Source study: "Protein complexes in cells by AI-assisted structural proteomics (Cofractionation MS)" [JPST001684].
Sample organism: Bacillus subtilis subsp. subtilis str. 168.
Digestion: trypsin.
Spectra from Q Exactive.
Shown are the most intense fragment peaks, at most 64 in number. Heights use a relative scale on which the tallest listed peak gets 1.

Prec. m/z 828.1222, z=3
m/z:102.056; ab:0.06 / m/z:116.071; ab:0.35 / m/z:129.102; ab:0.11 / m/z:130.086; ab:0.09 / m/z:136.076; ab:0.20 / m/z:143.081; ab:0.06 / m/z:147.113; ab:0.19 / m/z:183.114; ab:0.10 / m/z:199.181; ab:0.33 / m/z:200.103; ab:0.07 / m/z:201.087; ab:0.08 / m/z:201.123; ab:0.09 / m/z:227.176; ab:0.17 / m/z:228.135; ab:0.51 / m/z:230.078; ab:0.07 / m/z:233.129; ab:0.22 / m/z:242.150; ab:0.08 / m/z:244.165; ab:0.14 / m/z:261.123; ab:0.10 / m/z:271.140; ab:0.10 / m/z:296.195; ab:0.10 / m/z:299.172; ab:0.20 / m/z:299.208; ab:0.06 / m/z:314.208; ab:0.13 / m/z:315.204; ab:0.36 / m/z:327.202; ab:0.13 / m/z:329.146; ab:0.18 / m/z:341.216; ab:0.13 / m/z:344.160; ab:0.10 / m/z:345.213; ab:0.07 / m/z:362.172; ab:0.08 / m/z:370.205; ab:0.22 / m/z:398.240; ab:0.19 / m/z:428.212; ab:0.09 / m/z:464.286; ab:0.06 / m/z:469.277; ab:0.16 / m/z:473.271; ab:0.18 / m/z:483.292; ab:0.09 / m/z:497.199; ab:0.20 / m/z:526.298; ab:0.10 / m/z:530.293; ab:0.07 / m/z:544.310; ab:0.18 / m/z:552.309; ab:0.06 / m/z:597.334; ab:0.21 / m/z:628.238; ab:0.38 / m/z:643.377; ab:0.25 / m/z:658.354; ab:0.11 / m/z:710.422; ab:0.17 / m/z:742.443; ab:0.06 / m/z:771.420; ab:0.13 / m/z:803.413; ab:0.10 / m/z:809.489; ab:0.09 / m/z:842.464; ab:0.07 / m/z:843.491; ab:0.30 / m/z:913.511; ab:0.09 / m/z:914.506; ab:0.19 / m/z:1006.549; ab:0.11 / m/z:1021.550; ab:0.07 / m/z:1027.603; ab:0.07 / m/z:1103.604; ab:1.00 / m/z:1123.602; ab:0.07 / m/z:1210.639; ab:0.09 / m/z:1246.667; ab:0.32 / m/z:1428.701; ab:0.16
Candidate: GAVIAAGAIVVNDVEPYTVVAGTPAK, probability 90%
Mods: none
Elemental formula: C112H184N28O35
Calculated mass: 2481.3479 Da
Precursor error: -1.3 ppm
Intensity explained: 49%
Protein: 2,3,4,5-tetrahydropyridine-2,6-dicarboxylate N-acetyltransferase (dapD, A0AAX3RHN1)
Identified fragments:
102.056,immonium E
129.102,y1-H2O
130.086,y1-NH3
136.076,immonium Y
147.113,y1
200.103,internal AAG
201.123,y2-NH3
228.135,b3
242.150,internal GAI
271.140,internal AAGA
315.204,y3
327.202,internal VVAG
329.146,internal VND
341.216,b4
344.160,internal PYT-H2O
362.172,internal PYT
398.240,y4-H2O
428.212,internal VVND
473.271,y5
483.292,b6
526.298,y6-H2O
544.310,y6
552.309,y11++
643.377,y7
742.443,y8
843.491,y9
1006.549,y10
1103.604,y11